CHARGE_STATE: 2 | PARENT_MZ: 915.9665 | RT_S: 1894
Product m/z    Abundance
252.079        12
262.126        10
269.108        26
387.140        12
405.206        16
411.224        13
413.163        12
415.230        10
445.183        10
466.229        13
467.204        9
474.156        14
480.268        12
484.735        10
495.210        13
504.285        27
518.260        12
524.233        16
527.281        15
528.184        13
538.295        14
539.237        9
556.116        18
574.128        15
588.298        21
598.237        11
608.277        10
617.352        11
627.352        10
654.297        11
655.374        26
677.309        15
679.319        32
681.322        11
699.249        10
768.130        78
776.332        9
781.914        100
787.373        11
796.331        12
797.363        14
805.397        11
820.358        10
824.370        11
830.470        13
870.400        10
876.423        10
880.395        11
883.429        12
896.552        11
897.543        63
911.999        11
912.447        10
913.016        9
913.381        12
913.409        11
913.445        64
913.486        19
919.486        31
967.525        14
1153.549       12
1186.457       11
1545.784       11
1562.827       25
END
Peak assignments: 269.108 -> b2 | 405.206 -> y3 | 411.224 -> PELA internal | 467.204 -> a4 | 495.210 -> b4 | 504.285 -> y4 | 608.277 -> b5 | 617.352 -> y5 | 679.319 -> b6 | 776.332 -> b7-NH3 | 781.914 -> y14++ | 830.470 -> y7 | 967.525 -> y8 | 1545.784 -> y14-NH3 | 1562.827 -> y14
Proposed peptides:
* MHPELANAHNVIVTER (0.99)
PTMs: none
Molecular formula: C78H127N25O24S
Protein match: Desmoglein-1 (DSG1, Q02413)
Residues: 939-954
Species: Homo sapiens
Measured neutral mass: 1829.918 Da
Termini: one end was not made by the enzyme
Residues whose order the peaks leave open: M1-H2, P3-E4, N7-A8, N10-V11, T14-R16

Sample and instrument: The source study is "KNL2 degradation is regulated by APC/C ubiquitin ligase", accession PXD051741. The origin of the sample is Arabidopsis thaliana. The sample: extract: IgG bead affinity purification, in-gel tryptic digest. Proteins were cut into peptides with trypsin. The instrument used was maXis.